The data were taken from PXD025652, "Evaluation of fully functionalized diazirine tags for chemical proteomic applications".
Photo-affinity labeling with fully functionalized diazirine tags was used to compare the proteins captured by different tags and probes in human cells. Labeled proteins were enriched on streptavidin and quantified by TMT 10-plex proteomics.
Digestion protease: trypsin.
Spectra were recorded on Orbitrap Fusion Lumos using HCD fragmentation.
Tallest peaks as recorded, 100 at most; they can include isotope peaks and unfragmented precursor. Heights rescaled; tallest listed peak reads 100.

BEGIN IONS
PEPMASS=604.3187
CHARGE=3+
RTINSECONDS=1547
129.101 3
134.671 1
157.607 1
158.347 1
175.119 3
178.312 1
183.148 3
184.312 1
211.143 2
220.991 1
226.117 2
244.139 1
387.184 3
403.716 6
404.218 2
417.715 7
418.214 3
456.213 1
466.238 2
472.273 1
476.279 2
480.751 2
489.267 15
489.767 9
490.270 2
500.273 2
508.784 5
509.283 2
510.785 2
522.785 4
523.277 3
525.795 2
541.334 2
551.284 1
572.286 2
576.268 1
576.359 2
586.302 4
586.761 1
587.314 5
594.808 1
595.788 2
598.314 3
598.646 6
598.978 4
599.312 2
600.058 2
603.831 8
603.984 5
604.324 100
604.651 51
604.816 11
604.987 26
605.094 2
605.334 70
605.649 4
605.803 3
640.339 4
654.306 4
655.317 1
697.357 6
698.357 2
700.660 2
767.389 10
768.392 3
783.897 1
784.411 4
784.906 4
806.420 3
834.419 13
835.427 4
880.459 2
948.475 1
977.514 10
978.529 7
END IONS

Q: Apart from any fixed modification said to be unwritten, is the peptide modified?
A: Yes. To report: deamidation on N6.

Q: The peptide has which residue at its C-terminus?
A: R = arginine.

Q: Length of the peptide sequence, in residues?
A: Length: 16 residues.

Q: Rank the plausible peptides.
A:
* SRPLAN(deam)GHPILNNNHR (0.95)

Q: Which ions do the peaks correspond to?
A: y8^2+ at 489.267, b8 at 834.419, y6 at 767.389, y8 at 977.514, y8^2+ isotope at 489.767, b8^2+ at 417.715, p-NH3^3+ at 598.646, b7 at 697.357, y5 at 654.306, b6 at 640.339, b8 isotope at 835.427, y14^2+ isotope at 784.906, y14^2+ at 784.411, p-NH3^3+ isotope at 598.978, y10^2+ at 586.302, b10^2+ at 522.785, p-H2O^3+ at 598.314, b8^2+ isotope at 418.214, y1 at 175.119, y6 isotope at 768.392, a8 at 806.420, int(PL-CO) at 183.148, y8-NH3^2+ at 480.751, y7 at 880.459, b9^2+ at 466.238, b7 isotope at 698.357, y8^2+ 2nd isotope at 490.270, p-NH3^3+ 2nd isotope at 599.312, int(PL) at 211.143, b2 at 244.139

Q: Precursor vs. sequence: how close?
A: The expected m/z is 604.3188, making the error -0.2 ppm.

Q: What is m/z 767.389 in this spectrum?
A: The ion observed at m/z 767.389 is y6. It represents the last 6 residues (LNNNHR), charge 1+.

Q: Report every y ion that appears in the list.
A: y1, y5, y6, y7, y8, y10 and y14.